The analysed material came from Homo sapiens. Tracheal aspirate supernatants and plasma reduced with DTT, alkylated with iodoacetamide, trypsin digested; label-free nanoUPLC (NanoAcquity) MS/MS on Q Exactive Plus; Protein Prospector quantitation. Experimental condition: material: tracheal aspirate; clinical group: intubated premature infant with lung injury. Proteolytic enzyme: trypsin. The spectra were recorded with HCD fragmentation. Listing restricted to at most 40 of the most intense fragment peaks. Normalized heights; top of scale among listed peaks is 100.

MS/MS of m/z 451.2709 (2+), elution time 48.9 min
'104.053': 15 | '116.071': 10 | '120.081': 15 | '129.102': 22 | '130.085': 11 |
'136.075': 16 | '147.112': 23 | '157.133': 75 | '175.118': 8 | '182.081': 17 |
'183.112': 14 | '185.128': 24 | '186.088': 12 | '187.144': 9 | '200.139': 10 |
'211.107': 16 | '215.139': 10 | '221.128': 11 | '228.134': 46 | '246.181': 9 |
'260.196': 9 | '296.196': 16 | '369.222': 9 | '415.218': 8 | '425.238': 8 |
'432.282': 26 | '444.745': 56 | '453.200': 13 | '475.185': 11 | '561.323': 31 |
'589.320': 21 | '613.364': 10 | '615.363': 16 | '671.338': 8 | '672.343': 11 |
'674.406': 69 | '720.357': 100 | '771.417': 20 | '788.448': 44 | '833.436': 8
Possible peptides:
#1 LNIETAIK - confident
PTMs: none; Calculated mass: 900.5280 Da; Precursor error: -0.9 ppm; Bonds covered: 6 of 7; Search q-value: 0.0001; Observed mass: 900.527 Da
Annotated peaks: [(129.102, "y1-H2O+"), (130.085, "y1-NH3+"), (147.112, "y1+"), (200.139, "a2+"), (211.107, "b2-NH3+"), (228.134, "b2+"), (260.196, "y2+"), (415.218, "internal IETA"), (432.282, "y4+"), (561.323, "y5+"), (674.406, "y6+"), (771.417, "y7-NH3+"), (788.448, "y7+")]